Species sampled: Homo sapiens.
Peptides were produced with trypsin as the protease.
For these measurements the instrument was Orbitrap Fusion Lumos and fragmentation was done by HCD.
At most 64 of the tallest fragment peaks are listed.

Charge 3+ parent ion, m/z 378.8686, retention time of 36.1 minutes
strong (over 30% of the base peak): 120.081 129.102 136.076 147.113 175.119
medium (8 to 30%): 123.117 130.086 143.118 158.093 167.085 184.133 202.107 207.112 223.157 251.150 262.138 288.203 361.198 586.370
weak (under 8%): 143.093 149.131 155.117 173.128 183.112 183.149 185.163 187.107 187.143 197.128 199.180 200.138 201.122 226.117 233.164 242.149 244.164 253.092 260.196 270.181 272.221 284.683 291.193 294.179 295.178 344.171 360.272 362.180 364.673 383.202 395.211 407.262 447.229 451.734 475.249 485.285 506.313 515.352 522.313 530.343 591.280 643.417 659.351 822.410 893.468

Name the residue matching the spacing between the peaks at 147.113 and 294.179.
A gap of 147.066 fits phenylalanine (F), residue mass 147.068.

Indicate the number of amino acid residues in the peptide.
Length: 9 residues.

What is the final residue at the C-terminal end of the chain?
Lysine, symbol K.

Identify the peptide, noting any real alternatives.
(ac)-AKAYDHLFK
Reliability: 99%
Other possibilities: -

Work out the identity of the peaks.
120.081 imm(F)
129.102 y1-H2O
130.086 y1-NH3
136.076 imm(Y)
147.113 y1
242.149 b2
294.179 y2
295.178 b3-H2O
364.673 b6++
407.262 y3
447.229 y7++
591.280 b5
659.351 y5
822.410 y6
893.468 y7